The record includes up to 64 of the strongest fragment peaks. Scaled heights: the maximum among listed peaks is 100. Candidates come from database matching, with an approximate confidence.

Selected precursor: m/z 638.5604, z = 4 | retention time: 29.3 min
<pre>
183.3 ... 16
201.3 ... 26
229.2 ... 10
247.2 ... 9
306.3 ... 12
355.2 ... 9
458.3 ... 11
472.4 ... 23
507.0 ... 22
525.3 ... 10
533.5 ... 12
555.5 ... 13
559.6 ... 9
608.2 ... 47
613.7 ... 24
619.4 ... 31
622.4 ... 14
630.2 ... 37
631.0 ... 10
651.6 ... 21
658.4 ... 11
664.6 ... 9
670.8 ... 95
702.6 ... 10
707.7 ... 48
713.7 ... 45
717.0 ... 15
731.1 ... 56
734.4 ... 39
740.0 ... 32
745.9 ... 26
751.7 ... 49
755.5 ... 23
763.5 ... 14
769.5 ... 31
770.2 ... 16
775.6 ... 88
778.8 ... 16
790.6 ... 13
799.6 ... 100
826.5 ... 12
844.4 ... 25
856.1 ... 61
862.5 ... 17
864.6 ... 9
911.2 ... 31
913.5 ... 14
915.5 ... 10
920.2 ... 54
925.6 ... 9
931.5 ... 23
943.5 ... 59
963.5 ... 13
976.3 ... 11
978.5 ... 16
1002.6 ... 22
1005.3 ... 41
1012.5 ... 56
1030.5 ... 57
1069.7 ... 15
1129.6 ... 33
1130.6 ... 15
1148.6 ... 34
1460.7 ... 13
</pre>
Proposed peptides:
1. EVANEGIQIHGGYGYTKDFPAER: 99%
Modified residues: none; Cleavages seen: 15 of 22; Stretches of unproven order: E1-V2, G12-Y15, P20-R23
Fragment annotation: 201.3 -> a_2 | 229.2 -> b_2 | 472.4 -> y_4 | 525.3 -> b_5-18 | 533.5 -> y_14^3 | 613.7 -> y_16^3 | 619.4 -> y_5 | 651.6 -> y_17^3 | 702.6 -> y_12^2 | 713.7 -> b_14^2 or y_19^3 | 731.1 -> y_13^2 | 734.4 -> y_6 | 751.7 -> y_20^3 | 790.6 -> y_14-18^2 | 799.6 -> y_14^2 | 844.4 -> y_7-18 | 856.1 -> y_15^2 | 862.5 -> y_7 | 920.2 -> y_16^2 | 963.5 -> y_8 | 1005.3 -> y_18^2 | 1069.7 -> y_19^2 | 1148.6 -> b_11 | 1460.7 -> y_13

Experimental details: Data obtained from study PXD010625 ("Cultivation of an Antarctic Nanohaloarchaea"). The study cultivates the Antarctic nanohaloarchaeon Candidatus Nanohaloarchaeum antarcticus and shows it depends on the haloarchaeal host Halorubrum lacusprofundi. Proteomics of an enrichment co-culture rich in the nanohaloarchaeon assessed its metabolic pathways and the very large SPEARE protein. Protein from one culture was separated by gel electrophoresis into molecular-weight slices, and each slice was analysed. Experimental condition: run type: fraction series; organism: Candidatus Nanohaloarchaeum antarcticus with Halorubrum lacusprofundi (enrichment co-culture); material: cells (whole cell protein extract); extract: SDS-PAGE gel slice, in-gel trypsin digest; fraction: gel slice below 52 kDa. The digest was prepared with trypsin. These spectra were measured on Orbitrap Fusion Lumos. Fragment m/z values are accurate only to about 0.5.